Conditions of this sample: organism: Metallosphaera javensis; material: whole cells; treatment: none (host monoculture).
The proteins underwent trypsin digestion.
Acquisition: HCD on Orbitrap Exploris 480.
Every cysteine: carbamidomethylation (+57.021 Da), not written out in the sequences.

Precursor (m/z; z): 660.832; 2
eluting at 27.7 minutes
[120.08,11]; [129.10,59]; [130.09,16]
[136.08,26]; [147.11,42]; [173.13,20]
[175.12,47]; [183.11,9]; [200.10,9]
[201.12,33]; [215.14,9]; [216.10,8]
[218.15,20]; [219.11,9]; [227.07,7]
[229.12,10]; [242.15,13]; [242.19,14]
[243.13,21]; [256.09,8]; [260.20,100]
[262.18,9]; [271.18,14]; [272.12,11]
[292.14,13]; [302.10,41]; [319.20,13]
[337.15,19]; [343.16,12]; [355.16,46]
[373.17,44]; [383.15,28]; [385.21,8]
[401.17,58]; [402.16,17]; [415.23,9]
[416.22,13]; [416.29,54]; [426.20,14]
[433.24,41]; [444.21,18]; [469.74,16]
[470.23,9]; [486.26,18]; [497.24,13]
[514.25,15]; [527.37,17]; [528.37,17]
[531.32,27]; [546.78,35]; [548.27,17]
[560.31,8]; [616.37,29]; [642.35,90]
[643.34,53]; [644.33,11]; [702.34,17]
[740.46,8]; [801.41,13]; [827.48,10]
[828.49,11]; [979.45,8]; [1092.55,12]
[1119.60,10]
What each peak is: {"y(1)": 147.11, "y(2)": 218.15, "y(6)": 702.34, "y(7)": 801.41, "y(8)++": 469.74, "y(10)": 1092.55, "y(10)++": 546.78, "b(2)": 229.12, "y(1)-H2O": 129.10, "y(1)-NH3": 130.09, "y(6)-NH3++": 343.16, "a(2)": 201.12, "immonium F": 120.08, "immonium Y": 136.08}
Proposed peptides: {"EVPGHVFYSSAK": 0.99}
PTMs: none
Elemental formula: C61H89N15O18
Calculated mass: 1319.6510 Da
Explained intensity: 22%
Bond coverage: 6 of 11
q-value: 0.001
Measured neutral mass: 1319.649 Da
Order not shown by the fragments: E1-V2, P3-G4, F7-S10